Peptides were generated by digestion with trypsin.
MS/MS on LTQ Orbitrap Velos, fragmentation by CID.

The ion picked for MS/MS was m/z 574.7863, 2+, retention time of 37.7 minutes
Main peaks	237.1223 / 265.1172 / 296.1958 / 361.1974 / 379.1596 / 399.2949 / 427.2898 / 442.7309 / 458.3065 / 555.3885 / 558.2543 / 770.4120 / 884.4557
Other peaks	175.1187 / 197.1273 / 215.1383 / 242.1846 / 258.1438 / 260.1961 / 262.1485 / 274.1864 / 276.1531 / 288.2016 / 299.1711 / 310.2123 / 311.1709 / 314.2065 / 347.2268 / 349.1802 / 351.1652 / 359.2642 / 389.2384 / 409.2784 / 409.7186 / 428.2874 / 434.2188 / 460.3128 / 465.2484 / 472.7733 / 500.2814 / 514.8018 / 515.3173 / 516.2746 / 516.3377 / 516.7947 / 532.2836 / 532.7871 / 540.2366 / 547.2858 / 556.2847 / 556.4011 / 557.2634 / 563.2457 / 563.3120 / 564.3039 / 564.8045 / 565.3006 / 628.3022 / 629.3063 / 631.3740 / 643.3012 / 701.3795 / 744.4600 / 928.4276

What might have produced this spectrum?
TYNPVPQSSR (confidence 95%)

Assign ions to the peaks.
y1 175.1187, y2 262.1485, y3 349.1802, y7 770.4120, y8 884.4557, y8^2+ 442.7309, b2 265.1172, b3 379.1596, y5-H2O 556.2847, y8-NH3^2+ 434.2188, b5-NH3 558.2543, a2 237.1223, a3 351.1652, int. PV 197.1273, int. NPV 311.1709

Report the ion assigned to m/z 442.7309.
It is y8^2+ at m/z 442.7309: the last 8 residues (NPVPQSSR), charge 2+.

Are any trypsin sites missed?
No site was missed.

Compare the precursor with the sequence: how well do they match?
The theoretical m/z is 574.7884, which gives an error of -3.6 ppm.

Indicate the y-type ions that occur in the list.
y1, y2, y3, y7 and y8.